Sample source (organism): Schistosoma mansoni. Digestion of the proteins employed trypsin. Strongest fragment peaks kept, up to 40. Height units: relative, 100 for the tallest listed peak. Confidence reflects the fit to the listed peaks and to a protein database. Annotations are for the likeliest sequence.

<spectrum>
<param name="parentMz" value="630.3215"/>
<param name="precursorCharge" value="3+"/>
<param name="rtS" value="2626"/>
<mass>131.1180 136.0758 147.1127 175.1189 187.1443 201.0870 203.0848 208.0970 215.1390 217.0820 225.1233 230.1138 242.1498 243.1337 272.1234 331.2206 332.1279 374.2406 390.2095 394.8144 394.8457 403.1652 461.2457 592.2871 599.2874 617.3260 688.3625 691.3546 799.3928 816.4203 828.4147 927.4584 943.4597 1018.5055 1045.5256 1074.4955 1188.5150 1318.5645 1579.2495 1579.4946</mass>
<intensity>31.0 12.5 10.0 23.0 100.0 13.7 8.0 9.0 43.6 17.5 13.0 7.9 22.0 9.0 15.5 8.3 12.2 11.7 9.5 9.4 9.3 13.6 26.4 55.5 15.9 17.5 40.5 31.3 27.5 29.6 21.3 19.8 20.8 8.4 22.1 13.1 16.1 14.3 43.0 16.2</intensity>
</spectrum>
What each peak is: 147.1127 y1, 374.2406 y3, 617.3260 y5, 688.3625 y6, 816.4203 y7, 1045.5256 y9, 215.1390 b2, 799.3928 y7-NH3, 599.2874 b6-H2O, 927.4584 b9-H2O, 187.1443 a2, 272.1234 AEA internal, 332.1279 MAE internal, 403.1652 MAEA internal
ID: TLMAEAVQTQQANENLK
Match probability: 0.90
Modified residues: none
Calculated mass: 1887.9360 Da
Mass error: +3.5 ppm
Cleavages seen: 7 of 16
Protein: Ribosome-binding protein 1 (Ribosome receptor protein) (MRRp), putative (A0A3Q0KSW7)
Organism: Schistosoma mansoni
Measured neutral mass: 1887.943 Da
Apparently also in the isolation window: LQSELEDMNHVMASQR [z=3] - 175.1189 y1, 242.1498 b2, 390.2095 y3, 461.2457 y4, 592.2871 y5, 691.3546 y6, 828.4147 y7